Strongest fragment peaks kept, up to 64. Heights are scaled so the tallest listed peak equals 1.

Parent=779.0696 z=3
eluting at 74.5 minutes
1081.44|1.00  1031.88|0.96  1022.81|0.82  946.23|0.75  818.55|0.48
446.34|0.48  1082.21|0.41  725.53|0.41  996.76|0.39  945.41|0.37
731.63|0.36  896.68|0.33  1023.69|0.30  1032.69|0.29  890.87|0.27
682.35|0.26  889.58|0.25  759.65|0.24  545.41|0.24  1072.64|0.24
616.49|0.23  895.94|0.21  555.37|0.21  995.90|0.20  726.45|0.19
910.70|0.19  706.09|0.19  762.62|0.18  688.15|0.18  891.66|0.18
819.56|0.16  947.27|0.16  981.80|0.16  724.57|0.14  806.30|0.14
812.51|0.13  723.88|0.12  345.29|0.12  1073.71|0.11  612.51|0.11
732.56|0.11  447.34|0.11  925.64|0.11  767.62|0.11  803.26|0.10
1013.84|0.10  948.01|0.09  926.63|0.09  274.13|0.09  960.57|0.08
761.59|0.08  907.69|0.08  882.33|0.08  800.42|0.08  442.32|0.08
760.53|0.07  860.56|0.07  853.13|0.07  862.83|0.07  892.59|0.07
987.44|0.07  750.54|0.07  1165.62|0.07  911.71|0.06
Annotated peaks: y(3) +AVR 345.29, y(4) +T 446.34, y(5) +V 545.41, y(6) +A 616.49, y(7) +D 731.63, y(8) +S 818.55, y(9) +A 889.58, y(10) +A 960.57, y(14)(2+) 706.09, y(15)(2+) +L 762.62, y(16)(2+) +S 806.30, y(17)(2+) +L 862.83, b(3) +AAM 274.13, b(5) +PA 442.32, b(6) +L 555.37, b(7) +G 612.51, b(8) +L 725.53, b(9) +S 812.51, b(10) +L 925.64, b(11) +F 1072.64, b(15)(2+) 723.88, b(16)(2+) +A 759.65, b(17)(2+) +S 803.26, b(18)(2+) +D 860.56, b(19)(2+) +A 895.94, b(20)(2+) +V 945.41, b(23)(2+) +TAV 1081.44, y(8)-H2O 800.42, b(10)-H2O 907.69, b(16)-H2O(2+) 750.54, b(22)-H2O(2+) or y(21)-H2O(2+) 1022.81, y(21)(2+) or b(22)(2+) 1031.88, y(4)+i 447.34, b(8)+i 726.45, y(7)+i 732.56, y(8)+i 819.56, b(11)+i 1073.71
Best candidate: AAMPALGLSLFSTDAASDAVTAVR (0.99)
Chemical formula: C101H167N27O34S
Calculated mass: 2334.1889 Da
Share of listed intensity explained: 64%
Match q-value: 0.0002
Measured neutral mass: 2334.187 Da
Residues whose order the peaks leave open: A1-M3, P4-A5, S12-D14, A22-V23

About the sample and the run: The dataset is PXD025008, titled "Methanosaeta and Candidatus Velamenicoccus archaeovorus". Recorded for this sample: run type: fraction series; organism: Methanosaeta and Candidatus Velamenicoccus archaeovorus (enrichment culture); material: cells; medium: methanogenic medium with limonene as carbon source; extract: 10 000 S pellet (10kS cells); fraction: gel slice 02. Enzymatic digestion was performed using trypsin. Fragmentation: CID; instrument: LTQ Orbitrap Velos. Fragments were measured at unit resolution, so match them within 0.5 m/z.